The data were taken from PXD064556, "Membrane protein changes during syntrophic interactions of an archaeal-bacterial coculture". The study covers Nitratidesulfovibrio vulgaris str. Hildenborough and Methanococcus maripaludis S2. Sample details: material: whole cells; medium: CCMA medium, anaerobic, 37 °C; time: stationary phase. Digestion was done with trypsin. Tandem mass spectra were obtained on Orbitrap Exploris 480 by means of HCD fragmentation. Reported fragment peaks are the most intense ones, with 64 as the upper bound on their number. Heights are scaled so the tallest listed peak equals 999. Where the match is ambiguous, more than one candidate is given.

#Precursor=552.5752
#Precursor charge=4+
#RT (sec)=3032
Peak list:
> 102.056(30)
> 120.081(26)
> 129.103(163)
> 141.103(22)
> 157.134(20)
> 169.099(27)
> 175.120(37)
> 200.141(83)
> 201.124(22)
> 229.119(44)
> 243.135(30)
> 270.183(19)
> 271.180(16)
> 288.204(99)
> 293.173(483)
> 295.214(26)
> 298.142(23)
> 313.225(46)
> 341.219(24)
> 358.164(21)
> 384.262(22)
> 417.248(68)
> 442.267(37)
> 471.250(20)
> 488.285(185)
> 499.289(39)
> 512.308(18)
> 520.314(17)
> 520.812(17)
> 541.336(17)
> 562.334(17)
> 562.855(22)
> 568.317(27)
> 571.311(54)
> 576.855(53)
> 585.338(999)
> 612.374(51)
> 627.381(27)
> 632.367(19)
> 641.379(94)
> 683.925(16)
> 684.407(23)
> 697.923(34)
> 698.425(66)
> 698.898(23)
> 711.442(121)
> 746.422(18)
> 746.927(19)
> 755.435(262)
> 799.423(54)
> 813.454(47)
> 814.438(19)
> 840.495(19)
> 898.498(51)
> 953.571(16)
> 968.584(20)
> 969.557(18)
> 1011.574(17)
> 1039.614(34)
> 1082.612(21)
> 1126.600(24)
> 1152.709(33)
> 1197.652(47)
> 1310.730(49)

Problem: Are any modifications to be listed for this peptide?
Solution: No, nothing to report.

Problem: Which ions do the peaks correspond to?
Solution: y1 +R (175.120), y2 +L (288.204), y3 +E (417.248), y4 +A (488.285), y5 +P (585.338), y5++ (293.173), y6 +I (698.425), y7 +D (813.454), b2 +AK (200.141), b3 +L (313.225), b4 +A (384.262), b5 +D (499.289), b6 +L (612.374), b7 +V (711.442), b9 +KE (968.584), b10 +A (1039.614), b10++ (520.314), b11 +L (1152.709), b11++ (576.855), b12++ +E (641.379), b13++ +L (697.923), b14++ +D (755.435), y2-NH3 (271.180), y5-NH3 (568.317), b3-H2O (295.214), b14-H2O++ (746.422), b14-NH3++ (746.927), int PA-CO (141.103), int PA (169.099), int DL-CO (201.124), int DL (229.119), int LE (243.135), int PAE (298.142), int ELD (358.164), int KEAL (442.267), int LELD (471.250), immonium E (102.056), b10++ isotope (520.812)

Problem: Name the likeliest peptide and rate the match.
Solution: AKLADLVKEALELDIPAELR (99%)

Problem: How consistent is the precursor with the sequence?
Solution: +6.5 ppm, based on a calculated m/z of 552.5716.

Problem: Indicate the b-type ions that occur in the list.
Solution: b2, b3, b4, b5, b6, b7, b9, b10, b11, b12, b13 and b14.

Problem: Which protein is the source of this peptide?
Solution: Pyruvate:ferredoxin oxidoreductase (poR, Q726T1, Nitratidesulfovibrio vulgaris), residues 888 to 907.

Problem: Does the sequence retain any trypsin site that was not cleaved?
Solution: 2: after K2 and K8.